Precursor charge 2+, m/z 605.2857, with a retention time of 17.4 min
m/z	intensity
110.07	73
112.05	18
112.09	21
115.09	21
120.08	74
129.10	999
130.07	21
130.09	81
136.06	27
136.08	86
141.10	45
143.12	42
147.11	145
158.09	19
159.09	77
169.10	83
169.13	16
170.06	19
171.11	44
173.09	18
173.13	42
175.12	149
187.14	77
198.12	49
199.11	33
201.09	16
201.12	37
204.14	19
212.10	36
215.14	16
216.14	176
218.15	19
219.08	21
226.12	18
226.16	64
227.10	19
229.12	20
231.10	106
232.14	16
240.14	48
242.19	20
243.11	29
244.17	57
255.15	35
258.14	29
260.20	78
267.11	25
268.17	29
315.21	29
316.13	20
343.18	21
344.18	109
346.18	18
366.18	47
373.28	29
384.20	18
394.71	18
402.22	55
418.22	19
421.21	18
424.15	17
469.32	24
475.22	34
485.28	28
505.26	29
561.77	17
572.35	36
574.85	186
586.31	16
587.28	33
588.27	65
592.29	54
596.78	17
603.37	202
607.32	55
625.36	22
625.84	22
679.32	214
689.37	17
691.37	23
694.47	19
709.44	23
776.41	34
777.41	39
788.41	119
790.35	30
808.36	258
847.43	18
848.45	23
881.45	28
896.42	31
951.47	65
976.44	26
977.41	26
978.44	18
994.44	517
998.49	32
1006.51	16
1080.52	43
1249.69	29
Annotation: 175.12 [y1 +R] | 232.14 [y2 +G] | 418.22 [y3 +W] | 505.26 [y4 +S] | 592.29 [y5 +S] | 679.32 [y6 +S] | 808.36 [y7 +E] | 994.44 [y8 +W] | 561.77 [y9++ +K] | 216.14 [b2 +SK] | 402.22 [b3 +W] | 978.44 [b8] | 158.09 [y1-NH3] | 790.35 [y7-H2O] | 976.44 [y8-H2O] | 977.41 [y8-NH3] | 198.12 [b2-H2O] | 199.11 [b2-NH3] | 384.20 [b3-H2O] | 596.78 [precursor-NH3++] | 112.09 [Imm-R-NH3] | 159.09 [Imm-W]
Peptide call: SKWESSSWGR (prob. 99%)
Modified residues: none | Intensity explained: 30% | Bond coverage: 9 of 9 | Measured neutral mass: 1208.557 Da

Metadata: Enzyme used for proteolysis: trypsin. Ions fragmented via HCD.